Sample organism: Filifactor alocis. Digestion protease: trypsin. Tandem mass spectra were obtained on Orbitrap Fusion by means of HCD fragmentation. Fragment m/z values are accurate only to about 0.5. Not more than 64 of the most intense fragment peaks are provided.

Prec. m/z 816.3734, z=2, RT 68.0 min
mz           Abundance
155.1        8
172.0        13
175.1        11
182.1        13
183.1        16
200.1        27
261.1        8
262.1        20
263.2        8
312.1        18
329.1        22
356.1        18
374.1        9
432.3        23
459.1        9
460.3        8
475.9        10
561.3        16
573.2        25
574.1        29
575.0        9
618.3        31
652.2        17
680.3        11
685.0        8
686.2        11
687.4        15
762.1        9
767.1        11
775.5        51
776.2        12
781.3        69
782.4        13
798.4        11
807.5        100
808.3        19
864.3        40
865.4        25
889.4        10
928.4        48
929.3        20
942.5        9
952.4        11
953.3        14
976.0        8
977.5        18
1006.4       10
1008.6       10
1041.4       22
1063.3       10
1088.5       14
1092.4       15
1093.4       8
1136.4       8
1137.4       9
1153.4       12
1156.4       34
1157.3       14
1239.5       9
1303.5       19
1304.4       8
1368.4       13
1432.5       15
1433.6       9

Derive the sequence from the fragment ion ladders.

The precursor has m/z 816.3734 and charge 2+, which gives a neutral mass of 1630.732 Da.

We read the y series from the C-terminus, starting from water plus a proton (19.018):
y1 175.1: +156.1 = R
y2 262.1: +87.0 = S
y4 432.3: +170.2 = a mass that would fit A + V, or G + L/I
y5 561.3: +129.0 = E
y6 618.3: +57.0 = G
y7 781.3: +163.0 = Y
y8 928.4: +147.1 = perhaps F, or M(+15.99)
y9 1041.4: +113.0 = L/I
y10 1156.4: +115.0 = D
y11 1303.5: +147.1 = F
y12 1432.5: +129.0 = E
From the final y ion to the full peptide (MH+): 199.2 = a mass that would fit A + K/Q

b series from the N-terminal end, starting value H+ (1.007):
b2 200.1: +199.1 = a mass that would fit A + K/Q
b3 329.1: +129.0 = E

That gives <199.1>EFDL<147.1>YGE<170.2>SR; these steps do not settle the rest. Leu and Ile weigh the same, so both are written L.

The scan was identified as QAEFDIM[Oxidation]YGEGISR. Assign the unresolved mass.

Gap 199.1 -> QA (199.096)
Gap 147.1 -> M[Oxidation] (147.035)
Gap 170.2 -> GI (170.106)
The peptide's calculated mass is 1630.730 Da.

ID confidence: confident
Interpreted peaks: 172.0: a2, 175.1: y1, 182.1: b2-18, 183.1: b2-17, 200.1: b2, 262.1: y2, 312.1: b3-17, 329.1: b3, 432.3: y4, 459.1: b4-17, 561.3: y5, 573.2: b5-18, 618.3: y6, 652.2: y11^2, 686.2: b6-18, 687.4: b6-17, 781.3: y7, 782.4: y7+i, 807.5: prec-18^2, 928.4: y8, 929.3: y8+i, 1041.4: y9, 1156.4: y10, 1157.3: y10+i, 1239.5: b11-18, 1303.5: y11, 1304.4: y11+i, 1432.5: y12, 1433.6: y12+i